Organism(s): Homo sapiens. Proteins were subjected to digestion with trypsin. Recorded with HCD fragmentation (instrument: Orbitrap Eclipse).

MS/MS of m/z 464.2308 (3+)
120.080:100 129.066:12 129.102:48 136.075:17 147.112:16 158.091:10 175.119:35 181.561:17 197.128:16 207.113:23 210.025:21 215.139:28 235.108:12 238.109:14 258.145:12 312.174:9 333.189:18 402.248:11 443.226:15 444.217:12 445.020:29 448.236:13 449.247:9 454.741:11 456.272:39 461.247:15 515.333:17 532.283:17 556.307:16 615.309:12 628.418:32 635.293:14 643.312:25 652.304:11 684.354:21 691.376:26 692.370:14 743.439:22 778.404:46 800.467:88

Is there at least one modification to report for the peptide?
No, none.

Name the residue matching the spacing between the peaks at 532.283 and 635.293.
The spacing comes out at 103.010. That corresponds to cysteine (C), residue mass 103.009.

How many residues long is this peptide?
Number of residues: 12.

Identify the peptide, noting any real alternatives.
IDREELCAQSAR 0.95

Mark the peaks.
{"158.091": "y1-NH3", "175.119": "y1", "333.189": "y3", "444.217": "y4-NH3", "461.247": "y4", "532.283": "y5", "635.293": "y6"}

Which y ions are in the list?
y1, y3, y4, y5 and y6.

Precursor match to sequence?
The expected m/z is 464.2296, making the error +2.5 ppm.